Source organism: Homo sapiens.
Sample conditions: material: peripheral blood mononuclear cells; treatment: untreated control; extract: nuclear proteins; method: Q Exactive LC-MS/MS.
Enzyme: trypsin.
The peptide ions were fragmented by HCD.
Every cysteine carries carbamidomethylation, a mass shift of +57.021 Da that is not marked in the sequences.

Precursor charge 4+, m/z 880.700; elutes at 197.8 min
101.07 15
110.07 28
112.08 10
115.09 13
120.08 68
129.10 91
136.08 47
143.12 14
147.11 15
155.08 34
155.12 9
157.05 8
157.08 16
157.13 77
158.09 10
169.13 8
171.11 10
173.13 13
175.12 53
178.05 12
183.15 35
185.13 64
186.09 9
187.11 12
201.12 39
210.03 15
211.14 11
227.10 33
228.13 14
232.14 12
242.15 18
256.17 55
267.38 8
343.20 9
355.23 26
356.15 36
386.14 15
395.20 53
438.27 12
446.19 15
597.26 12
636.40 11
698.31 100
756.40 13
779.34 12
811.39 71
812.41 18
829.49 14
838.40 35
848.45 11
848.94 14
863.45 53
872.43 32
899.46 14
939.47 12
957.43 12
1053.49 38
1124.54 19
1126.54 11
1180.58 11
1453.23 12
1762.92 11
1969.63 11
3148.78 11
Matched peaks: y1 at 175.12; y2 at 232.14; y3 at 395.20; y5 at 597.26; y6 at 698.31; y7 at 811.39; y8 at 939.47; y9 at 1053.49; y10 at 1124.54; b2 at 185.13; b3 at 256.17; b4 at 355.23; y1-NH3 at 158.09; y22-NH3 2+ at 1180.58; b5-H2O at 438.27; b28-H2O 2+ at 1453.23; a2 at 157.13; AV-CO internal at 143.12; GP internal at 155.08; AV internal at 171.11; VT-CO internal at 173.13; PL-CO internal at 183.15; AN internal at 186.09; VT internal at 201.12; PL internal at 211.14; PE internal at 227.10; VQ internal at 228.13; QL internal at 242.15; QLT internal at 343.20; PEE internal at 356.15; Imm-Q at 101.07; Imm-Y at 136.08
Shortlist:
  AIAVTVQEMVTKSNTSPEELGPLANQLTSDYGR	highly likely, 90%
Formula: C150H247N41O54S | Calculated monoisotopic mass: 3518.7563 Da | Explained intensity: 61% | Cleavages seen: 12 of 32 | Protein: Talin-1 (TLN1, Q9Y490) | Position in protein: 1863-1895 | Taxon: Homo sapiens | Precursor neutral mass: 3518.771 Da | Stretches of unproven order: A1-I2, T5-L23, S29-D30